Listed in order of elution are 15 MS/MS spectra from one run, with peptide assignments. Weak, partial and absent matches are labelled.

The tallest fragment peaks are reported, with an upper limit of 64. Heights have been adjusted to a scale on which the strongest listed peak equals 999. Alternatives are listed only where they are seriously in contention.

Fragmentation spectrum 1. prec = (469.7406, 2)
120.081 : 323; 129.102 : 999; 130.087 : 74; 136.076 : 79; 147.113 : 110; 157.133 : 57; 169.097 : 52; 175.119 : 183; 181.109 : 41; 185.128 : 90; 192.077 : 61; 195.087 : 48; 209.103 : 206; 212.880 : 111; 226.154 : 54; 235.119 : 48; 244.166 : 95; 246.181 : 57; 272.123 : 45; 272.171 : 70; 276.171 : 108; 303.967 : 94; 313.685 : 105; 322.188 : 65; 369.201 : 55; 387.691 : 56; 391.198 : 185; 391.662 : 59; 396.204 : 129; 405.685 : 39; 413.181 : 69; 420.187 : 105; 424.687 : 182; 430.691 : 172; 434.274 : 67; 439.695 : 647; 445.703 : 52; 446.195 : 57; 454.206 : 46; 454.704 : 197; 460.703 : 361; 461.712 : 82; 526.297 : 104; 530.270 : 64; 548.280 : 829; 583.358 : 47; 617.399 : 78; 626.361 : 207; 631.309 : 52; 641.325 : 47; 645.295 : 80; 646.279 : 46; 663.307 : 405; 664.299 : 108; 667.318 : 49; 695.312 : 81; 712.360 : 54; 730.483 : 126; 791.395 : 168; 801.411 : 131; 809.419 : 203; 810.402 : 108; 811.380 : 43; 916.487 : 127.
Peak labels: 147.113 y1 | 244.166 y2 | 526.297 y5 | 663.307 y6 | 791.395 y7 | 396.204 y7++ | 276.171 b2 | 413.181 b3 | 695.312 b6 | 129.102 y1-H2O | 130.087 y1-NH3 | 226.154 y2-H2O | 645.295 y6-H2O | 646.279 y6-NH3 | 387.691 y7-NH3++ | 667.318 a6 | 120.081 immonium F
Call: FKDPNAPK + a sodium ion in place of a proton (+21.982 Da) (site open) (probable)

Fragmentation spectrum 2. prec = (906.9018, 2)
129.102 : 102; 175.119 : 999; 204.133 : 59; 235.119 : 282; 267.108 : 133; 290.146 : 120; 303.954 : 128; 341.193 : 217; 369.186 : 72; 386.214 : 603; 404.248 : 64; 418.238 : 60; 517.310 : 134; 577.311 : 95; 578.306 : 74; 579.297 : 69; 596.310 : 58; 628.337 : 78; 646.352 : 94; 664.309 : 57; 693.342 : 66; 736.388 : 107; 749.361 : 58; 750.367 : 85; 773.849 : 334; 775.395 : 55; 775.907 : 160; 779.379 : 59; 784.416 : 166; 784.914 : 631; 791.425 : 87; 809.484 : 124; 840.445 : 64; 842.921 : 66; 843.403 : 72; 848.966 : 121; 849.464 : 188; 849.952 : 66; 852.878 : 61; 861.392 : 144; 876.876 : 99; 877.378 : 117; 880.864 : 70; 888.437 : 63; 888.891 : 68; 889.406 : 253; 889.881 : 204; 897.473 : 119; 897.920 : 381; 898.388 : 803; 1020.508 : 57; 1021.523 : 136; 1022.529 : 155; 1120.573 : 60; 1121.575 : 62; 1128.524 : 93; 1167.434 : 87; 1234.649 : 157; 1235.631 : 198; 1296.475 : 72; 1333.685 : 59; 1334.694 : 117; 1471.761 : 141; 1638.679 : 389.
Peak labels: 175.119 y1 | 290.146 y2 | 418.238 y3 | 517.310 y4 | 646.352 y5 | 773.849 y12++ | 267.108 b2 | 1638.679 b13 | 628.337 y5-H2O | 898.388 prec-NH3++
Call: HELQANC[+57.0215]YEEVKDR and a sodium ion in place of a proton (+21.982 Da), position not fixed by the fragments (probable)

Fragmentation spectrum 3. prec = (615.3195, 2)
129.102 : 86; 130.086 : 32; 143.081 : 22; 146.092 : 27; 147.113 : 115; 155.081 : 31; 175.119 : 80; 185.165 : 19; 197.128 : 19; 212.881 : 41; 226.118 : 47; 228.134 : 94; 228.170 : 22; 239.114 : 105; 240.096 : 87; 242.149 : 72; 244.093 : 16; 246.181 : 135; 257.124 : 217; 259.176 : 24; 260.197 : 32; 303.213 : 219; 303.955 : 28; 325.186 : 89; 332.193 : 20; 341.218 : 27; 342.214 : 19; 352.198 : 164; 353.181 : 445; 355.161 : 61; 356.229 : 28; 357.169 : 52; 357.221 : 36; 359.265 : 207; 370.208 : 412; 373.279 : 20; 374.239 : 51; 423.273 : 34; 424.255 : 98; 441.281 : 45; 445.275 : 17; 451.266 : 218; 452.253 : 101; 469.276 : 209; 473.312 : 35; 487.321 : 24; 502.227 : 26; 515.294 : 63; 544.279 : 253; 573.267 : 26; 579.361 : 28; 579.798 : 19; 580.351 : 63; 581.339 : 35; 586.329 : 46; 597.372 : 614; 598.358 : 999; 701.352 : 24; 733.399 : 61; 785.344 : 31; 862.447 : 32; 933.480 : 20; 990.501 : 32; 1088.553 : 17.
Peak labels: 175.119 y1 | 303.213 y2 | 515.294 y4 | 586.329 y5 | 733.399 y6 | 862.447 y7 | 933.480 y8 | 990.501 y9 | 544.279 y10++ | 579.798 y11++ | 143.081 b2
Call: AAPGAEFAPN[+0.9840]KR (probable)

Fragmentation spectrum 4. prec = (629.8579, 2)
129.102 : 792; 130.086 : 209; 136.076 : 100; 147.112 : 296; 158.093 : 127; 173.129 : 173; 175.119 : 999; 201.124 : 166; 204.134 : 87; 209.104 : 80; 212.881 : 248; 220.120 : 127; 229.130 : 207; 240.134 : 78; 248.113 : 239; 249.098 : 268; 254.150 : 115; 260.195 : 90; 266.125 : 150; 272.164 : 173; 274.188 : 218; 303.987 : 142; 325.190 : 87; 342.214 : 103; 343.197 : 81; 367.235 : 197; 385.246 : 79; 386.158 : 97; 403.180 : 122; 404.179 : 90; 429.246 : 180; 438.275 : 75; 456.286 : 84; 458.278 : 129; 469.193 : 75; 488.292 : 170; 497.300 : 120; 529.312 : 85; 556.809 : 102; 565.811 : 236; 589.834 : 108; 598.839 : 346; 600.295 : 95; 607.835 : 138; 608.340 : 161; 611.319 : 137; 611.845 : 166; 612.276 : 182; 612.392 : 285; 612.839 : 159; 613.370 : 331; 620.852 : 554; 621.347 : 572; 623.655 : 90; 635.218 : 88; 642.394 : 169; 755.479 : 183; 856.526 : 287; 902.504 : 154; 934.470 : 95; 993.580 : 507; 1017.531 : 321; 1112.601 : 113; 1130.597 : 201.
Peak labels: 147.112 y1 | 260.195 y2 | 902.504 y7 | 1017.531 y8 | 1130.597 y9 | 565.811 y9++ | 1112.601 b9 | 556.809 b9++ | 129.102 y1-H2O | 130.086 y1-NH3 | 620.852 prec-H2O++ | 621.347 prec-NH3++ | 136.076 immonium Y
Call: KIDKYTEVLK + a sodium ion in place of a proton (+21.982 Da) (site open) (probable)

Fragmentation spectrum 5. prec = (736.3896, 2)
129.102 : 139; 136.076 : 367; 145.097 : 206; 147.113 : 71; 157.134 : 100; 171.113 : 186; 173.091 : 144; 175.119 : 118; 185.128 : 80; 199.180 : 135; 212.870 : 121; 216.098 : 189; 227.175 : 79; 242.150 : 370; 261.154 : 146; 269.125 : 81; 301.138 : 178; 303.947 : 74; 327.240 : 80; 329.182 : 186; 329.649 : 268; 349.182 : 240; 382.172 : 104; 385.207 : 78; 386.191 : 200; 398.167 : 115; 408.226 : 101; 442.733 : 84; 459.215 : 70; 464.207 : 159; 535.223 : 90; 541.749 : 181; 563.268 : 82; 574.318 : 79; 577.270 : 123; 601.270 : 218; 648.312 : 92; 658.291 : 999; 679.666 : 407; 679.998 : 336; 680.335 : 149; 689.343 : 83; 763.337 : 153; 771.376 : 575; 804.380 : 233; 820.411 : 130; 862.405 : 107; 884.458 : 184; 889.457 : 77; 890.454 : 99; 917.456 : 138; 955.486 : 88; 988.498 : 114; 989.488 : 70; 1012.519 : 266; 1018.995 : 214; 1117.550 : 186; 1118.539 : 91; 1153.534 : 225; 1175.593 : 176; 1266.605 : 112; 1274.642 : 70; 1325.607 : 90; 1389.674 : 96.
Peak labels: 147.113 y1 | 574.318 y5 | 689.343 y6 | 804.380 y7 | 917.456 y8 | 988.498 y9 | 1117.550 y10 | 171.113 b2 | 242.150 b3 | 955.486 b10 | 129.102 y1-H2O
Call: VAAIEALN[+0.9840]DGELQK (probable)

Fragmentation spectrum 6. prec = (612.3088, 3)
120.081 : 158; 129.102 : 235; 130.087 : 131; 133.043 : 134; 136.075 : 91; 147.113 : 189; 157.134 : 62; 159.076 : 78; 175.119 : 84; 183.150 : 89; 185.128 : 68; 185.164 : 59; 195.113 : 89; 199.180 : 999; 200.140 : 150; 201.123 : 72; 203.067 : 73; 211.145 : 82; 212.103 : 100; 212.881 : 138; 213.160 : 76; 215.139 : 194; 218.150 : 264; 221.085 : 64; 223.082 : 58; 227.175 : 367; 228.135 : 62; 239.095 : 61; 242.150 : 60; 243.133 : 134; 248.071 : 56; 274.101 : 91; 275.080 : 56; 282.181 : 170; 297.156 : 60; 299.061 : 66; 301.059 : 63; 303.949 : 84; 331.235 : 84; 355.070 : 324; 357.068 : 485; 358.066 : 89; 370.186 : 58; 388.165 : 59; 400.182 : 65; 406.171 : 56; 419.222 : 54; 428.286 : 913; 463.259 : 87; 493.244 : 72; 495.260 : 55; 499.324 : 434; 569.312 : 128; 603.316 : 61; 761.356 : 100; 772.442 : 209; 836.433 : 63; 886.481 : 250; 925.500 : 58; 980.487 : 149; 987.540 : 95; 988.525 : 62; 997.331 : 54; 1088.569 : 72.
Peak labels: 147.113 y1 | 218.150 y2 | 331.235 y3 | 428.286 y4 | 499.324 y5 | 772.442 y7 | 886.481 y8 | 1088.569 y10 | 761.356 y14++ | 227.175 b2 | 129.102 y1-H2O | 130.087 y1-NH3 | 200.140 y2-H2O | 201.123 y2-NH3 | 199.180 a2 | 157.134 int. LA-CO | 159.076 int. AS | 183.150 int. PL-CO | 185.128 int. LA | 203.067 int. SN[+0.9840] | 211.145 int. PL | 248.071 int. SC[+57.0215] | 274.101 int. SN[+0.9840]A | 275.080 int. NC[+57.0215] | 282.181 int. LAP | 388.165 int. NC[+57.0215]L | 133.043 immonium C(cam)
Call: IISN[+0.9840]ASC[+57.0215]TTNC[+57.0215]LAPLAK (probable)

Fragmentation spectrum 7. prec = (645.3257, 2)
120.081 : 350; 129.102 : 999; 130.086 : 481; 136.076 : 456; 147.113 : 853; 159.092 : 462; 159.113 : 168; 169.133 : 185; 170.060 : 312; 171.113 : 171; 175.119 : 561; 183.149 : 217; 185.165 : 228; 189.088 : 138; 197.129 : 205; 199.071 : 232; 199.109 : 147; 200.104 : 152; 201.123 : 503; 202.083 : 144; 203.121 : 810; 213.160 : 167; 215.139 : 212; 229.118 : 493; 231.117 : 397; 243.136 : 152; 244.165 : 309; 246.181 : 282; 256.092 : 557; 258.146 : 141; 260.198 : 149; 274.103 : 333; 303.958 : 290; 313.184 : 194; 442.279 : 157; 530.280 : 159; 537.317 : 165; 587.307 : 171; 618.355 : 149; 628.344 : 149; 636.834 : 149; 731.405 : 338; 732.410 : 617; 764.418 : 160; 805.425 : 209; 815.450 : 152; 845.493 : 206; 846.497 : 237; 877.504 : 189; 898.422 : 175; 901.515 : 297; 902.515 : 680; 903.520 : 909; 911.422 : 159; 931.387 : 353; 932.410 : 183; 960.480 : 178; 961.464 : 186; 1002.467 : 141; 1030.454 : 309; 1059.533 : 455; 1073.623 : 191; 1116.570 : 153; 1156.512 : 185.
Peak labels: 147.113 y1 | 260.198 y2 | 960.480 y8 | 1059.533 y9 | 530.280 y9++ | 231.117 b2 | 931.387 b8 | 1030.454 b9 | 129.102 y1-H2O | 130.086 y1-NH3 | 203.121 a2 | 1002.467 a9 | 136.076 immonium Y
Call: MVVESAYEVIK with a sodium ion in place of a proton (+21.982 Da) (unlocalised) (probable)

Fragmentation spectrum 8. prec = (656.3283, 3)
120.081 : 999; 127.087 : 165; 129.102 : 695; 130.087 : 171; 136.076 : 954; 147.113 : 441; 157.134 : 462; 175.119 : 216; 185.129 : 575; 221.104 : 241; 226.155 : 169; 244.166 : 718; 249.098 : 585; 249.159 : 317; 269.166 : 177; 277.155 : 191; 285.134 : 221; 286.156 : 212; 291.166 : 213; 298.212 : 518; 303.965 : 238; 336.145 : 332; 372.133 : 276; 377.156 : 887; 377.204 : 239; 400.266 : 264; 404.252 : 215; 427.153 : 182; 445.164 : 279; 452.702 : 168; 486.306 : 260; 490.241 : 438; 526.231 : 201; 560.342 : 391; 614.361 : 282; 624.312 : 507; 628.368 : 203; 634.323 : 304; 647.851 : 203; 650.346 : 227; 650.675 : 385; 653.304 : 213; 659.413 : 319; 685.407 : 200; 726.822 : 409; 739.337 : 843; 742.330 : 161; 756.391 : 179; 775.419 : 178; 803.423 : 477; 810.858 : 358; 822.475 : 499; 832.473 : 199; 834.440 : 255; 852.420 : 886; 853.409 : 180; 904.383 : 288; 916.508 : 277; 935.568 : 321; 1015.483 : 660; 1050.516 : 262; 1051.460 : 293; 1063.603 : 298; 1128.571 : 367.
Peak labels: 147.113 y1 | 244.166 y2 | 400.266 y3 | 269.166 y4++ | 377.204 y6++ | 904.383 y7 | 452.702 y7++ | 1051.460 y8 | 526.231 y8++ | 803.423 b7 | 916.508 b8 | 129.102 y1-H2O | 130.087 y1-NH3 | 226.155 y2-H2O | 853.409 b14-H2O++ | 120.081 immonium F
Call: RPPSAFFLFC[+47.9847]SEHRPK (probable)

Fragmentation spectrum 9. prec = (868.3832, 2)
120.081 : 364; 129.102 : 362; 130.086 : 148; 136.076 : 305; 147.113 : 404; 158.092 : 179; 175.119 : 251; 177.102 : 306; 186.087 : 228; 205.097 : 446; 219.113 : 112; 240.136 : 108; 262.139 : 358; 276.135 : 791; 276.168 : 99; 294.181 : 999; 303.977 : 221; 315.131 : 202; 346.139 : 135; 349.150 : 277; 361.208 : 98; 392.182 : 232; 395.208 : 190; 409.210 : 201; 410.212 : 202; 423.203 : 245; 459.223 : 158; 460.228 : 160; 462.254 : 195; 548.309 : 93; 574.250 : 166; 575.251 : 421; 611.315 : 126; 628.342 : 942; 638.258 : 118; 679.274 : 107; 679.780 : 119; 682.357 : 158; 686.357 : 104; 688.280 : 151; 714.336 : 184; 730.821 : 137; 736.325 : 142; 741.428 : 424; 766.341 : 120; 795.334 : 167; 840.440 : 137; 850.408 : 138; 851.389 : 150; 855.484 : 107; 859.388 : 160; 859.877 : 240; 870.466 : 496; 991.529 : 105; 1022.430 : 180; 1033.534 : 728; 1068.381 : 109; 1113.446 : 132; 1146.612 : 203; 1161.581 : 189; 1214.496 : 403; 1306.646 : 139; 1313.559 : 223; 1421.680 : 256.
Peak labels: 147.113 y1 | 262.139 y2 | 361.208 y3 | 462.254 y4 | 714.336 y6 | 1113.446 y9 | 1214.496 y10 | 1313.559 y11 | 730.821 y12++ | 766.341 y13++ | 205.097 b2 | 276.135 b3 | 423.203 b4 | 1022.430 b9 | 688.280 b12++ | 795.334 b14++ | 129.102 y1-H2O | 130.086 y1-NH3 | 679.274 b12-H2O++ | 177.102 a2 | 395.208 a4 | 859.388 prec-H2O++ | 859.877 prec-NH3++ | 120.081 immonium F | 679.780 b12-H2O++ isotope
Call: GFAFVTFDDHDTVDK with a sodium ion in place of a proton (+21.982 Da) (unlocalised) (probable)

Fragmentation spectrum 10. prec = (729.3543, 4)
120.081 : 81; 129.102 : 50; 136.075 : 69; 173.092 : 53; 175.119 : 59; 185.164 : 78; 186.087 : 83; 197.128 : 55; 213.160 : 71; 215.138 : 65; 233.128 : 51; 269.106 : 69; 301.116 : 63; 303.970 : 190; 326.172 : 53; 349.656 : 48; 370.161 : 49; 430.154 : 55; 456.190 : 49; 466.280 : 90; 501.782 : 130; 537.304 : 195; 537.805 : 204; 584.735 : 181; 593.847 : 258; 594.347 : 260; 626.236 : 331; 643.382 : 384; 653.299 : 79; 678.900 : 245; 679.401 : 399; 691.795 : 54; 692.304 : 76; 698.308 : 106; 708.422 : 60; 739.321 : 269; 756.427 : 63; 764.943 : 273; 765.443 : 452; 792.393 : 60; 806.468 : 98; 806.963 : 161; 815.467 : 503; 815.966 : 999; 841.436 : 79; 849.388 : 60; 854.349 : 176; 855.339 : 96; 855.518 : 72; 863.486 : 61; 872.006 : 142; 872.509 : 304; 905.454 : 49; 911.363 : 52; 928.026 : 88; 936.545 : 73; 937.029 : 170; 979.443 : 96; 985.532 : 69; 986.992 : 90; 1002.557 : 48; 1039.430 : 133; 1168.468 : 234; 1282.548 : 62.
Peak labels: nothing assigned
Call: not identified

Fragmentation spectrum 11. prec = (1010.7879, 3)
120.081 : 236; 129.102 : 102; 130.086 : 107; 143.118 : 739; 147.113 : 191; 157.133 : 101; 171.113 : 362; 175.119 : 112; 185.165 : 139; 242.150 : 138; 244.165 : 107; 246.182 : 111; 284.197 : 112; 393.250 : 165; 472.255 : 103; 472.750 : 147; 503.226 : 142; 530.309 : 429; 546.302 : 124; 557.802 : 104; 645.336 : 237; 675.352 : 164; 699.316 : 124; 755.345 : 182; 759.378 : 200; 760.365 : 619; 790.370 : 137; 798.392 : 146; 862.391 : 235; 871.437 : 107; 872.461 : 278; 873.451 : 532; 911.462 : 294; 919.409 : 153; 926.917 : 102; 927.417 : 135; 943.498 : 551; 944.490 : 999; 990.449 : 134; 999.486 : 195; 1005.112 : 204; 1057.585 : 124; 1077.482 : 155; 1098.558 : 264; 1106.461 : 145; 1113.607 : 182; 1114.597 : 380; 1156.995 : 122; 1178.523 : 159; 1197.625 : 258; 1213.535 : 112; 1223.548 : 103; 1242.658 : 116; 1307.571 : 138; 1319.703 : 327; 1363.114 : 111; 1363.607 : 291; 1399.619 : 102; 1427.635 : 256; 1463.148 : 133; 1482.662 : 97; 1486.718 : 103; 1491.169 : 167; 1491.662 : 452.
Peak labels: 175.119 y1 | 546.302 y5 | 675.352 y6 | 790.370 y7 | 919.409 y8 | 990.449 y9 | 1077.482 y10 | 1178.523 y11 | 1307.571 y12 | 1106.461 y20++ | 1156.995 y21++ | 1213.535 y22++ | 472.255 y4-NH3 | 1363.607 b12-NH3 | 1491.662 b13-H2O | 185.165 a2 | 1005.112 prec-NH3+++
Call: VLDNYLTSPLPEEVDETSAEDEGVSQR with a calcium ion in place of two protons (+37.947 Da) (unlocalised) (uncertain)

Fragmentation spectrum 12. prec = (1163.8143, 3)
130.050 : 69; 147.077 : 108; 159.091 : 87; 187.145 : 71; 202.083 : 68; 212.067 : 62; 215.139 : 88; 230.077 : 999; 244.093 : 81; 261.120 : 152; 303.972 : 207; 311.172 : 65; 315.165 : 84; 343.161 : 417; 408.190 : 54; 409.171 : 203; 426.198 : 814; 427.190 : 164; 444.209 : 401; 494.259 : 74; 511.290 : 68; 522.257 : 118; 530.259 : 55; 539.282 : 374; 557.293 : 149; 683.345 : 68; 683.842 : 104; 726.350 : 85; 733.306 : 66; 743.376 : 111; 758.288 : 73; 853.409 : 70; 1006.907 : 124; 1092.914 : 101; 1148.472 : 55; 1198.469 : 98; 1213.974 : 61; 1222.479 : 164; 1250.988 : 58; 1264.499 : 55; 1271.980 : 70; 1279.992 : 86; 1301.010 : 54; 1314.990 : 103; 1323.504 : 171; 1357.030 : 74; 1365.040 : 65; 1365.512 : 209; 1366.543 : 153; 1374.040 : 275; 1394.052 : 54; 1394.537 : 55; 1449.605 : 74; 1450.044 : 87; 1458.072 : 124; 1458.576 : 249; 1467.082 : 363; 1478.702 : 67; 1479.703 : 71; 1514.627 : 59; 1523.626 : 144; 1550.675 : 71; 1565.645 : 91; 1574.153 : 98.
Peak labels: 147.077 y1 | 261.120 y2 | 733.306 y6 | 1006.907 y17++ | 1092.914 y19++ | 1222.479 y21++ | 1279.992 y22++ | 1323.504 y23++ | 1374.040 y24++ | 1467.082 y25++ | 1523.626 y26++ | 1574.153 y27++ | 230.077 b2 | 343.161 b3 | 444.209 b4 | 557.293 b5 | 743.376 b6 | 130.050 y1-NH3 | 244.093 y2-NH3 | 1213.974 y21-NH3++ | 1314.990 y23-NH3++ | 1365.040 y24-H2O++ | 1365.512 y24-NH3++ | 1458.072 y25-H2O++ | 1458.576 y25-NH3++ | 1514.627 y26-H2O++ | 1565.645 y27-NH3++ | 212.067 b2-H2O | 426.198 b4-H2O | 427.190 b4-NH3 | 539.282 b5-H2O | 726.350 b6-NH3 | 202.083 a2 | 315.165 a3 | 187.145 int. LT-CO | 215.139 int. LT | 159.091 immonium W
Call: DNLTLWTSDMQGDGEEQNKEALQDVEDENQ with a calcium ion in place of two protons (+37.947 Da) (unlocalised) (uncertain)

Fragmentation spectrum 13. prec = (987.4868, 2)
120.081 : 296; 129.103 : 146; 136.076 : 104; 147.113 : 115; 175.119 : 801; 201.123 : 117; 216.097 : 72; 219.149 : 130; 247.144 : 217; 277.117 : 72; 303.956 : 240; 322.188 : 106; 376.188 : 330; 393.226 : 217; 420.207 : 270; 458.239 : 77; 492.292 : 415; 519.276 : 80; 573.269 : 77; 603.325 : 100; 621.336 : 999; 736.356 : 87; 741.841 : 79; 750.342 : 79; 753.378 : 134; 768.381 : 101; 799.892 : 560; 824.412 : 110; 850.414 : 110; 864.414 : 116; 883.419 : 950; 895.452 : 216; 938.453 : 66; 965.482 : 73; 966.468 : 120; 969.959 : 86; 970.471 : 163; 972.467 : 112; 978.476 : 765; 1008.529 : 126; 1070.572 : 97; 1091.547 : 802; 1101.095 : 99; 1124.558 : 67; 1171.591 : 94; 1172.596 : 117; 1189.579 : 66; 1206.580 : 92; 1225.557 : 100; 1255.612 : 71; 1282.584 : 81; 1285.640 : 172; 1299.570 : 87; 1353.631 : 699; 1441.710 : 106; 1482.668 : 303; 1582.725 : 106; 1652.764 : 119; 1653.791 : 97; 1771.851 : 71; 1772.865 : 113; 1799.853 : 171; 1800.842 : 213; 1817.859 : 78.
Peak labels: nothing assigned
Call: unknown

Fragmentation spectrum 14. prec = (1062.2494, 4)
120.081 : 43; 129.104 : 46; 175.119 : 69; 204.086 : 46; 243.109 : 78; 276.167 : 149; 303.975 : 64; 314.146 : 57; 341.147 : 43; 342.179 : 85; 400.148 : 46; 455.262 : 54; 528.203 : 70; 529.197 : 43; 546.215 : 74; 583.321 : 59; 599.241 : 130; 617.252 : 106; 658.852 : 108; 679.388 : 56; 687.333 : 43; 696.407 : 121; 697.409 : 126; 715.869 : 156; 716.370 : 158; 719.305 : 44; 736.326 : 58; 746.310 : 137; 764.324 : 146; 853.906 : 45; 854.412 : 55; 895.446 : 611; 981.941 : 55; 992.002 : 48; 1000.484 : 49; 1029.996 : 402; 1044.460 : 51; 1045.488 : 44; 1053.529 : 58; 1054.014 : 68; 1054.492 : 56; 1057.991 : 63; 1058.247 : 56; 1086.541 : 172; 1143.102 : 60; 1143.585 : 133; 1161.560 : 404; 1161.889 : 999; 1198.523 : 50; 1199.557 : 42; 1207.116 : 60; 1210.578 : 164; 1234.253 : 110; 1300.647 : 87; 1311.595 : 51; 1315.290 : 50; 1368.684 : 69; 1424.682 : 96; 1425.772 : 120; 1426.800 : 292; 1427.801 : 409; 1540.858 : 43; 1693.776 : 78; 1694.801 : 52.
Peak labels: 175.119 y1 | 276.167 y2 | 658.852 y12++ | 715.869 y13++ | 895.446 y16++ | 1029.996 y19++ | 1086.541 y20++ | 1207.116 y22++ | 1368.684 y24++ | 1161.560 y30+++ | 1210.578 y31+++ | 1234.253 y32+++ | 546.215 b6 | 617.252 b7 | 764.324 b8 | 400.148 b5-H2O | 528.203 b6-H2O | 529.197 b6-NH3 | 599.241 b7-H2O | 746.310 b8-H2O | 736.326 a8 | 1057.991 prec-NH3++++ | 243.109 int. GGQ | 314.146 int. GGQA | 120.081 immonium F | 716.370 y13++ isotope | 1058.247 prec-NH3++++ isotope | 1161.889 y30+++ isotope
Call: SN[+0.9840]TGGQAFPQC[+57.0215]VFDHWQILPGDPFDNSSRPSQVVAETR (probable)

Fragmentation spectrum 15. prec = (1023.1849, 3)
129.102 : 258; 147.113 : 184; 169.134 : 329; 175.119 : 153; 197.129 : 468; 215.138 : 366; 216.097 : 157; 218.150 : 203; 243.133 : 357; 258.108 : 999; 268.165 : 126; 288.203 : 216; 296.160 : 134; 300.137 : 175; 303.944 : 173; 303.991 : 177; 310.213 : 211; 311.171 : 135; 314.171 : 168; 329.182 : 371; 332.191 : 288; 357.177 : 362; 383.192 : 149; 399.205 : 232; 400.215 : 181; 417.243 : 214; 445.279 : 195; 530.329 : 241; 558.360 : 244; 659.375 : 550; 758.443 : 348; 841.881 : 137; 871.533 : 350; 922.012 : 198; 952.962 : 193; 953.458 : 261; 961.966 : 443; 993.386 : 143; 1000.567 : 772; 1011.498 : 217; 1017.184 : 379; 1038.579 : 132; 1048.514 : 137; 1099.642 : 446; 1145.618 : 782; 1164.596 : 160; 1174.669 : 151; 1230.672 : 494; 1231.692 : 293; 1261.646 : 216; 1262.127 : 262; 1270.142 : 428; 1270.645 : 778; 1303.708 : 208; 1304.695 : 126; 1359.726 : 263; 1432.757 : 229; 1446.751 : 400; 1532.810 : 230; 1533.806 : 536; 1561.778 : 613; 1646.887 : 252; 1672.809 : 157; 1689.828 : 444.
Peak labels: 147.113 y1 | 218.150 y2 | 332.191 y3 | 445.279 y4 | 558.360 y5 | 1145.618 y10 | 1270.142 y24++ | 243.133 b2 | 314.171 b3 | 993.386 b9 | 961.966 b19++ | 129.102 y1-H2O | 1000.567 y19-H2O++ | 296.160 b3-H2O | 383.192 b4-H2O | 952.962 b19-H2O++ | 953.458 b19-NH3++ | 215.138 a2 | 1017.184 prec-H2O+++ | 216.097 int. GAS | 329.182 int. GASL | 1270.645 y24++ isotope
Call: ELASQPDVDGFLVGGASLKPEFVDIINAK with a calcium ion in place of two protons (+37.947 Da); the site is not settled (uncertain)

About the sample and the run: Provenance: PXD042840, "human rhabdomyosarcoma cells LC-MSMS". The sample material stems from Homo sapiens. Protease: trypsin. Tandem mass spectra were obtained on Q Exactive HF by means of HCD fragmentation.